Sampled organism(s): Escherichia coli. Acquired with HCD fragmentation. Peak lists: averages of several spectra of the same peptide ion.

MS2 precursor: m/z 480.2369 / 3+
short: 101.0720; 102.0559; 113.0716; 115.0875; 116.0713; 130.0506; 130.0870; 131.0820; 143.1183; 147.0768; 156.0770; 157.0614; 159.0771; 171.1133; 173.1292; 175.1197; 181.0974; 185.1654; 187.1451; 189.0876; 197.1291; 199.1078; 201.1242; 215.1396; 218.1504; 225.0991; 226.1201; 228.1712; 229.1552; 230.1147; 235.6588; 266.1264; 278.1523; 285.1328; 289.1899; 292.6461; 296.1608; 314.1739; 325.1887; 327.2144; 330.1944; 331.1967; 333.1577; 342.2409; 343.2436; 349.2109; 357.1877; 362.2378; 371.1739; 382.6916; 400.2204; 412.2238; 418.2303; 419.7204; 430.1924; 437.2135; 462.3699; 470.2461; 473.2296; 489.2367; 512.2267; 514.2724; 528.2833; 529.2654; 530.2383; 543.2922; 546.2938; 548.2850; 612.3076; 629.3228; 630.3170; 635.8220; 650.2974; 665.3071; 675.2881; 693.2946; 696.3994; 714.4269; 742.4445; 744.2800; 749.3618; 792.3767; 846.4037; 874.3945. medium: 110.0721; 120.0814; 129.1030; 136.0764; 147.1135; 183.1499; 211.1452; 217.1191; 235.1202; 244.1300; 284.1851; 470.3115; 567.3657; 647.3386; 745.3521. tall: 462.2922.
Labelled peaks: 147.11 y(1) +K, 218.15 y(2) +A, 289.19 y(3) +A, 418.23 y(4) +E, 546.29 y(5) +Q, 647.34 y(6) +T, 159.08 b(2) +GT, 530.24 b(5) +SHF, 693.29 b(6) +Y, 792.38 b(7) +V, 129.10 y(1)-H2O, 130.09 y(1)-NH3, 201.12 y(2)-NH3, 400.22 y(4)-H2O, 528.28 y(5)-H2O, 529.27 y(5)-NH3, 629.32 y(6)-H2O, 630.32 y(6)-NH3, 512.23 b(5)-H2O, 675.29 b(6)-H2O, 131.08 a(2), 665.31 a(6), 430.19 int TQEA, 101.07 imm Q, 102.06 imm E, 110.07 imm H, 120.08 imm F, 136.08 imm Y
ID: GTSHFYVTQEAAK
Probability: 0.99
Runners-up: none in contention
Molecular formula: C64H95N17O21 | Bond coverage: 9 of 12 | Taxon: Escherichia coli